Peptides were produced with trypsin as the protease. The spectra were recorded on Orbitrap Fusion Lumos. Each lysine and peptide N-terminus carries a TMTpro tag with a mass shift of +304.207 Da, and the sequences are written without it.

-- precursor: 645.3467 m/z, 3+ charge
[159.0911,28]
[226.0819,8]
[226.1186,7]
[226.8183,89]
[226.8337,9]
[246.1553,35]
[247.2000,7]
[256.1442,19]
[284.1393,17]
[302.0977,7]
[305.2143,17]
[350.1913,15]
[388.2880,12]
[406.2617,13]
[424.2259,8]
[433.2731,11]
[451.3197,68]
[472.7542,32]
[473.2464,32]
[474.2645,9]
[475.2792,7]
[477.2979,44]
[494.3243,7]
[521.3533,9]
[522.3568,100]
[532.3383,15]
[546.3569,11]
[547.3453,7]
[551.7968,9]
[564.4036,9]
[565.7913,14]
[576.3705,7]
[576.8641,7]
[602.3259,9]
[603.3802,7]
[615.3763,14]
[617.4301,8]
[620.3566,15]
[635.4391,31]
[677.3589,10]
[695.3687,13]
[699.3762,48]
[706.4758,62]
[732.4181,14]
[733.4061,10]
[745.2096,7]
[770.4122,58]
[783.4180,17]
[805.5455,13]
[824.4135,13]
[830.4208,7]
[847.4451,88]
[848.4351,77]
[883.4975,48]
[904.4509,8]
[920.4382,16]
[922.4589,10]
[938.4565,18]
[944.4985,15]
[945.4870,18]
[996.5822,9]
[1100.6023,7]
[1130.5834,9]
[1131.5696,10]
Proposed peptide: TAW(+31.99)ENIIAPQLDAR [fairly confident, 90%]
Modifications: dioxidation on W3
Molecular formula: C79[13C]7H137N21[15N]2O27
Calculated monoisotopic mass: 1933.0230 Da
Error: -2.4 ppm
Intensity explained: 29%
Residues whose order the peaks leave open: L11-D12, A13-R14
What each peak is: 770.4122 y7, 883.4975 y8, 699.3762 y6, 477.2979 b2, 246.1553 y2, 159.0911 Imm-W, 938.4565 b5, 305.2143 whole tag, 920.4382 b5-H2O, 350.1913 y6^2, 695.3687 b3, 406.2617 b1, 824.4135 b4, 677.3589 b3-H2O, 602.3259 y5, 474.2645 y4, 996.5822 y9